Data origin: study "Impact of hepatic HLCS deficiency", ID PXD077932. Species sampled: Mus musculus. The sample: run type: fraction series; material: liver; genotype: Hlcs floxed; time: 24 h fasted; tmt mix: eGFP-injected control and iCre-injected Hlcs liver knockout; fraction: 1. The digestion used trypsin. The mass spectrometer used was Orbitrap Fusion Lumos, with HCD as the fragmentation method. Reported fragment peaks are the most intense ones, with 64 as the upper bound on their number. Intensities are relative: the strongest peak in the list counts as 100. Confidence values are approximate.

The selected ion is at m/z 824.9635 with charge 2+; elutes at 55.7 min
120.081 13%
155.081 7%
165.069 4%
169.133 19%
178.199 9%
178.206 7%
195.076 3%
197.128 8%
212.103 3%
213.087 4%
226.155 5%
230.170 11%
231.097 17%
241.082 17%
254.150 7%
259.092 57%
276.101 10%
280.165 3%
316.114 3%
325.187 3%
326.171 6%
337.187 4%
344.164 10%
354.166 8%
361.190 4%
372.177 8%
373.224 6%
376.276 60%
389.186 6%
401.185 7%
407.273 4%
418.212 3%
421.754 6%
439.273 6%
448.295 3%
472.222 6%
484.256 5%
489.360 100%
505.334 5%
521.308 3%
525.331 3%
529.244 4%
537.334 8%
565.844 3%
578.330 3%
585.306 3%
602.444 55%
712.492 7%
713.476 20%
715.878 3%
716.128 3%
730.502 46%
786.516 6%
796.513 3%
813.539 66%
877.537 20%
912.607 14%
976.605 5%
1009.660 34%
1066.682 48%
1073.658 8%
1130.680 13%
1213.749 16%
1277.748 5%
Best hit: EEIFGPVM(+15.99)QILK(+229.16)
How sure: secure, 99%
Modifications: oxidation on M8 and a TMT 6/10/11-plex tag on K12
Calculated monoisotopic mass: 1647.9109 Da
Error: +1.0 ppm
From protein: Aldehyde dehydrogenase, mitochondrial (Aldh2, P47738)
Position in protein: 417-428
Observed mass: 1647.912 Da
Stretches of unproven order: none
Matched peaks: y2 489.360, y5-CH4SO 813.539, y1 376.276, b2 259.092, y3 602.444, y8-CH4SO 1066.682, y4 730.502, y7-CH4SO 1009.660, y4-NH3 713.476, y5 877.537, int(PV-CO) 169.133, a2 231.097, b2-H2O 241.082, y9-CH4SO 1213.749, y6-CH4SO 912.607, imm F 120.081, y8 1130.680, intact tag 230.170, int(PVM(+15.99)) 344.164, int(M(+15.99)Q) 276.101, b3 372.177, int(PV) 197.128, b3-H2O 354.166, y7 1073.658, y7(2+) 537.334, int(GPV) 254.150, int(GPVM(+15.99)) 401.185, int(GP) 155.081, y4-H2O 712.492, int(PVM(+15.99)Q) 472.222, int(M(+15.99)QI) 389.186, y6 976.605, y9 1277.748, y7-CH4SO(2+) 505.334, int(PVM(+15.99)QI) 585.306, y8(2+) 565.844